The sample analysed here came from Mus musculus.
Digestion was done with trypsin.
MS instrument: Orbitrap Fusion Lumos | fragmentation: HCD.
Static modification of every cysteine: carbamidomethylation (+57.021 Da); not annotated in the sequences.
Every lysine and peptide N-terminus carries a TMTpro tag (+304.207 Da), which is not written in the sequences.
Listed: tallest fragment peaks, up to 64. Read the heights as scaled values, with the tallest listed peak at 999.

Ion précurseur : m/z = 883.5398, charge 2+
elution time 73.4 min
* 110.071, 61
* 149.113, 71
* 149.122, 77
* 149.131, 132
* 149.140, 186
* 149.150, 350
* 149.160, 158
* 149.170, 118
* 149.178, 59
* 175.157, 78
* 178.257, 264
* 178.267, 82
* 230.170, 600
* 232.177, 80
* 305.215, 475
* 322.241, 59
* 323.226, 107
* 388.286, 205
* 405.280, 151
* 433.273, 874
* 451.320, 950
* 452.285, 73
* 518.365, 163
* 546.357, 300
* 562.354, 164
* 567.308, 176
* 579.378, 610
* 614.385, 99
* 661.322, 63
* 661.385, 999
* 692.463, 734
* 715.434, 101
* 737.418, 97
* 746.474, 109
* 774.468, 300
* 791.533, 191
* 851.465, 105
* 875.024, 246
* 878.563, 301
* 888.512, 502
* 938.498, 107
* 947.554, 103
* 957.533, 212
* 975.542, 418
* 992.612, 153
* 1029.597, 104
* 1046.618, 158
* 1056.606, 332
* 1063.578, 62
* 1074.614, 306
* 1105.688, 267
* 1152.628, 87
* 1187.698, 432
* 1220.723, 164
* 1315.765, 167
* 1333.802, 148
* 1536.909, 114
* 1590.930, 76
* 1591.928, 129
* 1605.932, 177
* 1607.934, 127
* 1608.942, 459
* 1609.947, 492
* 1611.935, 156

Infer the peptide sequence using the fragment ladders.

The precursor, m/z 883.5398 with charge state 2+, has neutral mass 1765.065 Da.

Stepping through the y ions from the C-terminus, beginning from water plus a proton (19.018):
y1 451.320: +432.302 = K(+304.21)
y2 579.378: +128.058 = Q
y3 692.463: +113.085 = L/I
y4 791.533: +99.070 = V
y5 878.563: +87.030 = S
y6 992.612: +114.049 = N
y7 1105.688: +113.076 = L/I
y8 1220.723: +115.035 = D
y9 1333.802: +113.079 = L/I
From the last y ion to the whole peptide (MH+): 432.27 = Q with the terminal +304.21

The b series goes from the N-terminus, and its starting value is a proton (1.007):
b1 433.273: +432.266 = Q with the terminal +304.21
b2 546.357: +113.084 = L/I
b3 661.385: +115.028 = D
b4 774.468: +113.083 = L/I
b5 888.512: +114.044 = N
b6 975.542: +87.030 = S
b7 1074.614: +99.072 = V
b8 1187.698: +113.084 = L/I
b9 1315.765: +128.067 = Q
Gap from the last b ion to MH+ - H2O: 432.30 = K(+304.21)

With a calculated mass of 1765.059 Da, QIDLNSVLQK is the matched peptide. Caveat: nothing in these steps tells L from I.

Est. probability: 99%
Labelled peaks: whole tag at 305.215 | a1 at 405.280 | b1 at 433.273 | y1 at 451.320 | a2 at 518.365 | b2 at 546.357 | y2-NH3 at 562.354 | y2 at 579.378 | b3 at 661.385 | y3 at 692.463 | a4 at 746.474 | b4 at 774.468 | y4 at 791.533 | prec-NH3²⁺ at 875.024 | y5 at 878.563 | b5 at 888.512 | a6 at 947.554 | b6-H2O at 957.533 | b6 at 975.542 | y6 at 992.612 | a7 at 1046.618 | b7-H2O at 1056.606 | b7 at 1074.614 | y7 at 1105.688 | b8 at 1187.698 | y8 at 1220.723 | b9 at 1315.765 | y9 at 1333.802